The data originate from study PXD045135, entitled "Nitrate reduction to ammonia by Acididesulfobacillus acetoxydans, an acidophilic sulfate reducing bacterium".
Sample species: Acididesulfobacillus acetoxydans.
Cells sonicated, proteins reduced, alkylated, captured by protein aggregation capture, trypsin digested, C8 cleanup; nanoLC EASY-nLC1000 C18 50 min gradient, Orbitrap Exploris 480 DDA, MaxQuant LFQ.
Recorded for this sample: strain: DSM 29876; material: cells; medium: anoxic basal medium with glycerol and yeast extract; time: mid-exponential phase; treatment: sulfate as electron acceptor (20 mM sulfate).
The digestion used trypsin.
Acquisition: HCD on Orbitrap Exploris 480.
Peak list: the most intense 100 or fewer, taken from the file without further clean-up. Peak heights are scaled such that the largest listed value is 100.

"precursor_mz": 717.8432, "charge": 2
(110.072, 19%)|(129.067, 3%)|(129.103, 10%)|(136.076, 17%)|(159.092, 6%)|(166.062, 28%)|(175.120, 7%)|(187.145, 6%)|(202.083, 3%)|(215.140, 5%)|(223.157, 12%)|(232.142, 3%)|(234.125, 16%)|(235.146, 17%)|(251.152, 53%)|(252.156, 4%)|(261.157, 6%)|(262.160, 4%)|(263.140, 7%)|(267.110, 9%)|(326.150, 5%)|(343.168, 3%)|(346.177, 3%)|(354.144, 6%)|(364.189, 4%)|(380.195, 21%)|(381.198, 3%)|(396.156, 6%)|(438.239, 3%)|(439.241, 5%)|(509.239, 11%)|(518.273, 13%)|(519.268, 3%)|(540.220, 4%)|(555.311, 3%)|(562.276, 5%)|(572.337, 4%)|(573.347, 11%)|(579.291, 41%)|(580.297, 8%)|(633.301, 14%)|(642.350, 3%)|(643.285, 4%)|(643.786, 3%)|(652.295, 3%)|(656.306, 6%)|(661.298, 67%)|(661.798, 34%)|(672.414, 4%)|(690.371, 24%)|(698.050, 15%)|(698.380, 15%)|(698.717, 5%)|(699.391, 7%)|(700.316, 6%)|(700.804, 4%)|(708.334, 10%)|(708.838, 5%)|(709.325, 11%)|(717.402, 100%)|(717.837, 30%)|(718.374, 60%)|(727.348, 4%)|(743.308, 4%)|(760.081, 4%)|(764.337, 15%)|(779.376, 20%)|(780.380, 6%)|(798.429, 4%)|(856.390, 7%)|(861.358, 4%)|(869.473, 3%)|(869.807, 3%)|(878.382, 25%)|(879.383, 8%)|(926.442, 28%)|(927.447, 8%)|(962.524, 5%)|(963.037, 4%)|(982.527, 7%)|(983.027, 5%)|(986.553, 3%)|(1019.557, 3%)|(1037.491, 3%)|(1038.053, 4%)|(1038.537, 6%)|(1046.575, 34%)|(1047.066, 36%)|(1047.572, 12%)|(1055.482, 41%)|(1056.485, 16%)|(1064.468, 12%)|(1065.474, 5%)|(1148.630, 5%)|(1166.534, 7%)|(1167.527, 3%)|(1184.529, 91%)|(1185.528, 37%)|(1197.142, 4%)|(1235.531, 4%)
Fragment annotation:
y1: 175.120
y5: 579.291
y6: 708.334
y7: 779.376
y8: 926.442
y9: 1055.482
y10: 1184.529
y11^2: 661.298
b2: 251.152
b3: 380.195
b4: 509.239
b5: 656.306
b6: 727.348
b7: 856.390
y11-18^2: 652.295
a2: 223.157
precursor-17^2: 709.325
precursor^2: 717.837
int(HE): 267.110
int(HEE): 396.156
imm H: 110.072
imm Y: 136.076
b2+i: 252.156
b3+i: 381.198
y5+i: 580.297
y11^2+i: 661.798
y7+i: 780.380
y8+i: 927.447
y9+i: 1056.485
y10+i: 1185.528
Candidate peptides:
1. IHEEFAEPGSYR (prob. 99%)
Molecular formula: C64H91N17O21
Calculated monoisotopic mass: 1433.6575 Da
Precursor error: +10.0 ppm
Intensity explained: 48%
Bond coverage: 8 of 11
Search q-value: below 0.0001
Source protein: Uroporphyrinogen decarboxylase (DEACI_1430, A0A8S0XW31)
Residues: 137-148
Organism: Acididesulfobacillus acetoxydans
Precursor neutral mass: 1433.672 Da